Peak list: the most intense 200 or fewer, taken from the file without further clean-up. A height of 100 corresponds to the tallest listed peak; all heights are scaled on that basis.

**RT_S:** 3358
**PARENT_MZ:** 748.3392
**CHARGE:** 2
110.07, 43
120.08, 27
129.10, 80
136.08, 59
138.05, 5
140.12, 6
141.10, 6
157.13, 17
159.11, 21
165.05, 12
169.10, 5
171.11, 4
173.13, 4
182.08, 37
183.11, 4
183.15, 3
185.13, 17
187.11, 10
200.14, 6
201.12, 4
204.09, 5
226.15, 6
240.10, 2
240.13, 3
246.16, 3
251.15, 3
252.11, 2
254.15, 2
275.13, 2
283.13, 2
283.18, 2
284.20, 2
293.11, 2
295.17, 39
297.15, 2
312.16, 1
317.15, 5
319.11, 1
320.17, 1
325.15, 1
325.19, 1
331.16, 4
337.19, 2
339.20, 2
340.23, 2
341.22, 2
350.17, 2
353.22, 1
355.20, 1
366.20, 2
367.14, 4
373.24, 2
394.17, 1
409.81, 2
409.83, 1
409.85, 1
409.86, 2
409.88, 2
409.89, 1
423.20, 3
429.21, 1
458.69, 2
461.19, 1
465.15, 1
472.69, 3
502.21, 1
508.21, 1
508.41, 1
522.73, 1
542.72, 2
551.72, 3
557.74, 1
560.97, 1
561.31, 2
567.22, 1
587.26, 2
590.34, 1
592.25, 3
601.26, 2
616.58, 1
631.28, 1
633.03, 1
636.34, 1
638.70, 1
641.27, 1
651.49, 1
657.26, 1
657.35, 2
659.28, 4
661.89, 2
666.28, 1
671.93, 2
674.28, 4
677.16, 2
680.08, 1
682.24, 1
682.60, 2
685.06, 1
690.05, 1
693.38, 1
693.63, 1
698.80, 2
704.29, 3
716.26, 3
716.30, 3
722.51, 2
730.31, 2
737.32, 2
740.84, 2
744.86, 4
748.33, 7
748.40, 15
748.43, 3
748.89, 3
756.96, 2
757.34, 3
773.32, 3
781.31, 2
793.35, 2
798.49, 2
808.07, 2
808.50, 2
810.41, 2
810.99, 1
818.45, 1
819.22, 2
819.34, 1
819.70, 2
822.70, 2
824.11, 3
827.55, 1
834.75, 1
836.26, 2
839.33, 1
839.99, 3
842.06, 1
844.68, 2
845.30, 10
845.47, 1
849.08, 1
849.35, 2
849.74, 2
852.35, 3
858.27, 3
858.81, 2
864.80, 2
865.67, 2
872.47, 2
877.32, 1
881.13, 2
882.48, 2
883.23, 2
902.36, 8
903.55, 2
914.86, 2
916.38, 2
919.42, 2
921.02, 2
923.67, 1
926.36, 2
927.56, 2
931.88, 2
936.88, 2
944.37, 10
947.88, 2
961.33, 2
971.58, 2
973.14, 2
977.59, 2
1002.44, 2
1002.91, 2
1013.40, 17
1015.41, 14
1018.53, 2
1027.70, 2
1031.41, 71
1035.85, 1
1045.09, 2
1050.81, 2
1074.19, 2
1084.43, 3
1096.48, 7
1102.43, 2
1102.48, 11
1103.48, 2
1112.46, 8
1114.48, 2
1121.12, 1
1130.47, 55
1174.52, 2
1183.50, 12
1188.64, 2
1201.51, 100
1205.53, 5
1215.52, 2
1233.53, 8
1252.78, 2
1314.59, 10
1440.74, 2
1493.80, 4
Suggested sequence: SVYDGHGGEEVALY
Posterior probability: 0.99
PTMs: none; Formula: C66H94N16O24; Monoisotopic mass: 1494.6627 Da; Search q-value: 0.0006; From protein: Protein phosphatase 1G (PPM1G, O15355); Taxon: Homo sapiens; Observed mass: 1494.664 Da; Order not shown by the fragments: S1-V2, D4-H6
Fragment matches:
b12	1201.51
b10	1031.41
immonium Y	136.08
b11	1130.47
immonium H	110.07
y2	295.17
y1	182.08
a2	159.11
internal AL	185.13
internal AL-CO	157.13
b10-H2O	1013.40
b12-H2O	1183.50
a11	1102.48
b13	1314.59
b2	187.11
b9	902.36
b11-H2O	1112.46
b2-H2O	169.10
internal VA	171.11
b6	659.28
b12-H2O++	592.25
b7	716.30
b8	773.32
b12++	601.26
y3	366.20
a11 isotope	1103.48
internal GHG	252.11
internal VAL	284.20
b3	350.17
a6	631.28
b6-H2O	641.27

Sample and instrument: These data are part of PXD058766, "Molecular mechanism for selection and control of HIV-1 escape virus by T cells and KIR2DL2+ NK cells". Species in the dataset: Homo sapiens and Human immunodeficiency virus 1. Sample conditions: strain: CD4.221-C*12:02; material: B lymphoblastoid cells; treatment: HIV-1 NL4-3 PolV472A infection; genotype: virus Pol V472A mutant; time: 3 days post infection; extract: HLA class I peptides (W6/32 immunoprecipitation); fraction: even fraction pool. The peptides were analyzed without enzymatic digestion. Instrument for these spectra: Q Exactive HF.